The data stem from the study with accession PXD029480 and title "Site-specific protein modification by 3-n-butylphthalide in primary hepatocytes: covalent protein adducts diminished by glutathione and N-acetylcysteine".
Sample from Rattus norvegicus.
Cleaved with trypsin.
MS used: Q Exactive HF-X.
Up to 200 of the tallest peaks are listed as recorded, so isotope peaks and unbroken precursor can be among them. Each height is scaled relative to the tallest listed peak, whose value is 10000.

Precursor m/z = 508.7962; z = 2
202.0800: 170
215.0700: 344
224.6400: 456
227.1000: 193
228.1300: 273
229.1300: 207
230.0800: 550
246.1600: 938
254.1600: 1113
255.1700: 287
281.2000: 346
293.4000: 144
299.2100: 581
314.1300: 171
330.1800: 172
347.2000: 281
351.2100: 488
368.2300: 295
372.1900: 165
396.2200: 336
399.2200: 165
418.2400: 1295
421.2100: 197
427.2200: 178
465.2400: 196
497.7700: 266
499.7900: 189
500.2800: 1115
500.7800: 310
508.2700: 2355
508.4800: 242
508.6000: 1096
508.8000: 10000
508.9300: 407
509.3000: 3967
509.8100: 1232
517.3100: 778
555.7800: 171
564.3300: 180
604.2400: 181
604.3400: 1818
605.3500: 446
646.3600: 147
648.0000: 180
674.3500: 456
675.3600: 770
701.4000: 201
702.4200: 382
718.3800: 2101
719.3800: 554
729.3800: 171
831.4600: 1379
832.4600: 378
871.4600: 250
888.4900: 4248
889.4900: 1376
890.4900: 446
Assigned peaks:
246.1600	y2
347.2000	y3
418.2400	y4
517.3100	y5
604.3400	y6
718.3800	y7
831.4600	y8
888.4900	y9
299.2100	b3
500.2800	b5
229.1300	y2-NH3
330.1800	y3-NH3
871.4600	y9-NH3
281.2000	b3-H2O
396.2200	b4-NH3
499.7900	parent-H2O++
202.0800	int NS
372.1900	int GLNS
719.3800	y7 isotope
832.4600	y8 isotope
889.4900	y9 isotope
890.4900	y9 2nd isotope
First choice: KGLNSVATAR
Estimated probability: 99%
Next best: none close
Modified residues: none | Calculated mass: 1015.5774 Da | Protein: Epoxide hydrolase 1 (Ephx1, P07687) | Organism: Rattus norvegicus | Residues the ladder does not order: A9-R10